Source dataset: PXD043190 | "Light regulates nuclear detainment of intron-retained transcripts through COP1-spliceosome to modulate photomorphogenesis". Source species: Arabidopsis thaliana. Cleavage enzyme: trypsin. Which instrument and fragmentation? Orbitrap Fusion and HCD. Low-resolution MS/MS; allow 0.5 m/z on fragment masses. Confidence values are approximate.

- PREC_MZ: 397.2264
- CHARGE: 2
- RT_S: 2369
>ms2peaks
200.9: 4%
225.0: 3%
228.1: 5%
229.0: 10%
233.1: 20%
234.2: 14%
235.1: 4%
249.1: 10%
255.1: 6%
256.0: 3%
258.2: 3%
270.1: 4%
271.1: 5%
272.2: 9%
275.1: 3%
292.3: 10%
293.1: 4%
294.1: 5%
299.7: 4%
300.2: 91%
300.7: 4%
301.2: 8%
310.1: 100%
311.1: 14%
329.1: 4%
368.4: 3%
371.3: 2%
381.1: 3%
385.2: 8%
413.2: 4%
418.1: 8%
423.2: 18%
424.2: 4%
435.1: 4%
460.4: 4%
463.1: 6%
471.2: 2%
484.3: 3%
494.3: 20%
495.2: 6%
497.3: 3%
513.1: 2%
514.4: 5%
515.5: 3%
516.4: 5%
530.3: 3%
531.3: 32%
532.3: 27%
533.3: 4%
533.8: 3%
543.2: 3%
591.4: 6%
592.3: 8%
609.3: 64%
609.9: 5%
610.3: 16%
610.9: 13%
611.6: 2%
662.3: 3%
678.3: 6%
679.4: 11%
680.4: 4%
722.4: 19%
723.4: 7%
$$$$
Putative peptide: ALDALYK
Certainty: confident
Mods: none
Molecular formula: C37H60N8O11
Explained intensity: 51%
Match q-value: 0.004
Precursor neutral mass: 792.438 Da
Cleavage: one end was not made by the enzyme
Order not shown by the fragments: Y6-K7
Explained peaks: 272.2 [a3] | 300.2 [b3] | 310.1 [y2] | 371.3 [b4] | 423.2 [y3] | 424.2 [y3 isotope] | 484.3 [b5] | 494.3 [y4] | 495.2 [y4 isotope] | 592.3 [y5-NH3] | 609.3 [y5] | 722.4 [y6] | 723.4 [y6 isotope]